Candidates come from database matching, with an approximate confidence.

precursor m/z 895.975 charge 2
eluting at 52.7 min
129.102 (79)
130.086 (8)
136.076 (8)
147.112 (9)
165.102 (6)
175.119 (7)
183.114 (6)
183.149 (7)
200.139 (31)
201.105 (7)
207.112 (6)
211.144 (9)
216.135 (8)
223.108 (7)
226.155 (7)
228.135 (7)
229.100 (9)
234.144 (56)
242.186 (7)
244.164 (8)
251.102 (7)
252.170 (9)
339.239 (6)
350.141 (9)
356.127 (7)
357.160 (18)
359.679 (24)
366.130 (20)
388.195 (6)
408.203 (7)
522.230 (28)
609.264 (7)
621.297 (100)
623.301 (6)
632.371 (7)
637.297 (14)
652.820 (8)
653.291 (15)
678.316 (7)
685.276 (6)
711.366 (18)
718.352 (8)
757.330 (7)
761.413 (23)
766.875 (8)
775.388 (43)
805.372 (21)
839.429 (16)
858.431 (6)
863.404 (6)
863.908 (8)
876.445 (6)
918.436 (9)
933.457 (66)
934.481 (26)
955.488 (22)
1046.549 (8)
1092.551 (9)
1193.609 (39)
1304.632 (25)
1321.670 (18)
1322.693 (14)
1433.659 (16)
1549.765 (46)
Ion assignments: {"y1-H2O": 129.102, "y1-NH3": 130.086, "y1": 147.112, "b2": 242.186, "b3": 339.239, "int PMQ": 357.160, "y5": 632.371, "y11-NH3 2+": 652.820, "y12-NH3 2+": 718.352, "y6": 761.413, "y13-NH3 2+": 766.875, "y13 2+": 775.388, "y14 2+": 839.429, "y7-H2O": 858.431, "y7": 876.445, "y8": 933.457, "y9": 1046.549, "y10": 1193.609, "y11-NH3": 1304.632, "y11": 1321.670, "y13": 1549.765}
Putative IDs:
* IKPMQFLGDEETVRK [almost certain, 99%]
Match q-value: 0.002
Protein match: Phosphoglycerate mutase 1 (PGAM1, P18669)
Neutral mass: 1789.935 Da
Termini: one end was not made by the enzyme

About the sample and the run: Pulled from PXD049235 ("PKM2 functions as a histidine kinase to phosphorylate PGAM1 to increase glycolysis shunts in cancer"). Taxon: Homo sapiens. The sample: strain: A549; material: cells; extract: PGAM1 immunoprecipitate, in-gel digest. The peptides result from digestion with trypsin. Note that the data were acquired on Q Exactive HF with HCD fragmentation.